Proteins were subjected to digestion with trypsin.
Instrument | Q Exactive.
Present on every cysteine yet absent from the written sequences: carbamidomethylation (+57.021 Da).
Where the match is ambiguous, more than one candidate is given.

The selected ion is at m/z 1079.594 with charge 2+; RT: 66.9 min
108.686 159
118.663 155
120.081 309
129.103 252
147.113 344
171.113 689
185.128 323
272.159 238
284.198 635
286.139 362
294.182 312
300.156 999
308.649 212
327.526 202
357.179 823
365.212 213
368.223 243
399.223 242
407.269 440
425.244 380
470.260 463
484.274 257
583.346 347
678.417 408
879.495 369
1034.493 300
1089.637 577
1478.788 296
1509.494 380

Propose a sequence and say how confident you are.
LGEVALVADNSPISNTGILFK (99%)

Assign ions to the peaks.
120.081 [imm. F]; 129.103 [y_1-H2O]; 147.113 [y_1]; 171.113 [b_2]; 185.128 [internal-AL]; 272.159 [a_3]; 284.198 [internal-VAL]; 286.139 [internal-GEV]; 294.182 [y_2]; 300.156 [b_3]; 357.179 [internal-GEVA]; 399.223 [b_4]; 407.269 [y_3]; 470.260 [b_5]; 583.346 [b_6]; 678.417 [y_6]; 879.495 [y_8]; 1089.637 [y_10]

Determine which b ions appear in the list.
b2, b3, b4, b5 and b6.

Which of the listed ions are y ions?
y1, y2, y3, y6, y8 and y10.

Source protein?
Aminopeptidase (TPE_0456, S5ZK53, Treponema pedis), residues 313 to 333.